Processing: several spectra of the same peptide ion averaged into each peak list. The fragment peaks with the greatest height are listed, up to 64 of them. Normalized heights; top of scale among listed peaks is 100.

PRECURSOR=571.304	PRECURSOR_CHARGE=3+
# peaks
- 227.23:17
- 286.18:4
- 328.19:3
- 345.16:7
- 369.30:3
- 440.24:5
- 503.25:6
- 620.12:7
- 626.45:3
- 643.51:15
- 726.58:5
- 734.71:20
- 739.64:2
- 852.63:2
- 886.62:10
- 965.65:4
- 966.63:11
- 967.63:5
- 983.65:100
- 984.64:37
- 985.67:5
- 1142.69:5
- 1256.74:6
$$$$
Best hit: LLNDDGTPNEQVIRK (probable, 90%)
Bond coverage: 5 of 14; Residues the ladder does not order: N3-D4, D5-T7, N9-E10, Q11-K15
Peaks accounted for: 643.51 y5, 886.62 y7, 983.65 y8, 1256.74 y11, 227.23 b2, 626.45 y5-NH3, 965.65 y8-H2O, 966.63 y8-NH3, 620.12 y11-H2O^2+, 734.71 y13-H2O^2+, 967.63 y8-NH3 M+1, 984.64 y8 M+1

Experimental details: Source species: Zea mays. Ion dissociation was performed by HCD. Fragment tolerance: 0.5 m/z.